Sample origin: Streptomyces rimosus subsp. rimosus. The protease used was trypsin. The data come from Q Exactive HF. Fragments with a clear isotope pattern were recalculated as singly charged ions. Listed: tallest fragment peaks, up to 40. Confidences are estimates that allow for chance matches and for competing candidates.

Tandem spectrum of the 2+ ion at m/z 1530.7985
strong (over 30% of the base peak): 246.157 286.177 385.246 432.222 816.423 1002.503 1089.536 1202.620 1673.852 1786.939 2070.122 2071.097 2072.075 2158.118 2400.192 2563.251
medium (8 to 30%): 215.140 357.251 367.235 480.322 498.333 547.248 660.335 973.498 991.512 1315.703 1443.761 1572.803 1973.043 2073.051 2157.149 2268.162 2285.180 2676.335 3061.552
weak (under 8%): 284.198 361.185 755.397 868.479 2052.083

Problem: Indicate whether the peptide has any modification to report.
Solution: None.

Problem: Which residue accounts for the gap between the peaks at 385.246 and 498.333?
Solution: The separation is 113.087, consistent with leucine or isoleucine (L/I) at residue mass 113.084.

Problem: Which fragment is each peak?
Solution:
mz,ion
246.157,y2
361.185,y3
432.222,y4
547.248,y5
660.335,y6
816.423,y8
1002.503,y9
1089.536,y10
1202.620,y11
1315.703,y12
1443.761,y13
1572.803,y14
1673.852,y15
1786.939,y16
1973.043,y18
2285.180,y21
2400.192,y22
2676.335,y24
215.140,b2
286.177,b3
385.246,b4
498.333,b5
991.512,b9
2052.083,y19-H2O
2268.162,y21-NH3
367.235,b4-H2O
480.322,b5-H2O
973.498,b9-H2O
357.251,a4
284.198,internal-LAV

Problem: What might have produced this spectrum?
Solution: TLAVIYDQSPSVLTEQLISWGVLDADAR
Estimated probability: 0.99

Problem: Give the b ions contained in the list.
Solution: b2, b3, b4, b5 and b9.